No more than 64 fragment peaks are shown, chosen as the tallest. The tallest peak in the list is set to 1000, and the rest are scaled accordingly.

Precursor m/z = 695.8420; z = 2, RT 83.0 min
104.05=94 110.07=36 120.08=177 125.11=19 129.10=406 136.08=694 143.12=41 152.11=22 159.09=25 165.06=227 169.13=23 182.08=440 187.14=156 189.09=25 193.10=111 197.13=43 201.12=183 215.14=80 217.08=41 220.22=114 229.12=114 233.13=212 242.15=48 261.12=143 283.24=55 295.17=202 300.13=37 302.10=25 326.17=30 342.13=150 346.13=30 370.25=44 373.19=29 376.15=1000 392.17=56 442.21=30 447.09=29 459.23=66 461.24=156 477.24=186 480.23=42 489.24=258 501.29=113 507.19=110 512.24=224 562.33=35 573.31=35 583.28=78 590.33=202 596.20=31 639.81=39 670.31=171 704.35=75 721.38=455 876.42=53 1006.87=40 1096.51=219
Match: GYKQIMPYDLY (99%)
PTMs: none | Chemical formula: C66H95N13O18S | Precursor mass error: +4.0 ppm | Explained intensity: 55% | Backbone bonds with an ion: 5 of 10 | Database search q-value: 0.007 | Protein's organism: Homo sapiens | Measured neutral mass: 1389.669 Da | Stretches of unproven order: G1-Q4, P7-D9
Peak annotations: imm M (104.05); imm Y (136.08); y1 (182.08); a2 (193.10); y2 (295.17); KQI internal (370.25); QIM internal (373.19); PYD internal (376.15); b4-H2O (459.23); b4 (477.24); KQIM internal (501.29); MPYD internal (507.19); a5 (562.33); b5-NH3 (573.31); b5 (590.33); y5 (670.31); b6-NH3 (704.35); b6 (721.38); b9 (1096.51)

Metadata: The sample is from Homo sapiens. Recorded for this sample: extract: MHC class I immunoprecipitated peptides. A protease was not used on the sample before the peptides were measured. Instrument | orbitrap.